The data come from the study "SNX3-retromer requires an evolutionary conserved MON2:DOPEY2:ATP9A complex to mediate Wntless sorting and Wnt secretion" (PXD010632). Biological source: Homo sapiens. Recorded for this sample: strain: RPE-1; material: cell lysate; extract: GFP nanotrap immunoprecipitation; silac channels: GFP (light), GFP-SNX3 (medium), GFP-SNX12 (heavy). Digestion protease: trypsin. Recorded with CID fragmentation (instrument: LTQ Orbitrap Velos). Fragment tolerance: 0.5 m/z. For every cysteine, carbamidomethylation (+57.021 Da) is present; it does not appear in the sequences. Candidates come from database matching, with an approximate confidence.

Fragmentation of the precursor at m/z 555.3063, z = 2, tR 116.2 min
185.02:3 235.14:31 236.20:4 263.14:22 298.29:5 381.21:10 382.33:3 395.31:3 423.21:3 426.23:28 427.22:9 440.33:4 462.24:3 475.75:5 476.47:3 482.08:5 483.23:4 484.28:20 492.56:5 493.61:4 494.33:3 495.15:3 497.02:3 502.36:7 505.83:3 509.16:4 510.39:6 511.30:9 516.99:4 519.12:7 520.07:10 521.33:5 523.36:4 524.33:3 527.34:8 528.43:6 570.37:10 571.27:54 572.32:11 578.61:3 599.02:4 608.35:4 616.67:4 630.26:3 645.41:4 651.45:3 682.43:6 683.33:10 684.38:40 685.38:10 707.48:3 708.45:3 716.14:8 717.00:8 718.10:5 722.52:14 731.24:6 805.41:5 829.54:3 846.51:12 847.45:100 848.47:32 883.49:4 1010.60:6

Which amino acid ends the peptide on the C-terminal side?
Arginine, i.e. R.

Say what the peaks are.
y(1) +R[+10.0083] (185.02) | y(2) +L (298.29) | y(3) +W (484.28) | y(4) +S (571.27) | y(5) +L (684.38) | y(6) +Y (847.45) | y(7) +Y (1010.60) | y(7)++ (505.83) | b(2) +VY (263.14) | b(3) +Y (426.23) | y(6)-H2O (829.54) | b(4)-H2O (521.33) | b(5)-H2O (608.35) | a(2) (235.14) | a(4) (511.30) | b(3) isotope (427.22) | y(4) isotope (572.32) | y(5) isotope (685.38) | y(6) isotope (848.47)

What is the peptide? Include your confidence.
* VYYLSWLR[+10.0083] (confident, 99%)

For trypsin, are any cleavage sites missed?
There are none.

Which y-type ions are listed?
y1, y2, y3, y4, y5, y6 and y7.

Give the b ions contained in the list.
b2 and b3.

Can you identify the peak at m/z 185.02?
The ion at m/z 185.02 is y(1), corresponding to the last residue (R), charge 1+.